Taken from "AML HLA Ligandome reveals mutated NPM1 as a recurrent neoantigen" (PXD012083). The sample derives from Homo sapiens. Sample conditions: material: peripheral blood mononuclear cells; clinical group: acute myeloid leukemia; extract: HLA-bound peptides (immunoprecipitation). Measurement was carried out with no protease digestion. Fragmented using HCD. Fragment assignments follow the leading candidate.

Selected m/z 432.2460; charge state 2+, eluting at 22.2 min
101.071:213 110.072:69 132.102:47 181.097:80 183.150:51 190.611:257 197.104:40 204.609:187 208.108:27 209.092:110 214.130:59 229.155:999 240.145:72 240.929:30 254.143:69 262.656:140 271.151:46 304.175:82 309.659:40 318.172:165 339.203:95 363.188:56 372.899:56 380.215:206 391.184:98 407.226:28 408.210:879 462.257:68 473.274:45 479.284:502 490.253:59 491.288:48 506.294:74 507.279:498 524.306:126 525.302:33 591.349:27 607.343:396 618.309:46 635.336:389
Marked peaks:
  101.071 Q immonium
  110.072 H immonium
  132.102 y_1
  197.104 b_2-NH3
  204.609 b_4++
  214.130 b_2
  229.155 y_2
  254.143 b_5++
  271.151 b_3
  309.659 b_6-NH3++
  318.172 b_6++
  339.203 y_3-H2O
  380.215 a_4
  391.184 b_4-NH3
  408.210 b_4
  479.284 a_5
  490.253 b_5-NH3
  507.279 b_5
  607.343 a_6
  618.309 b_6-NH3
  635.336 b_6
Possible identities:
* GRGHVQPI | 0.99
Mods: none | Elemental formula: C37H62N14O10 | Error: +0.1 ppm | Intensity explained: 78% | Bond coverage: 6 of 7 | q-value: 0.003 | Residues the ladder does not order: G1-R2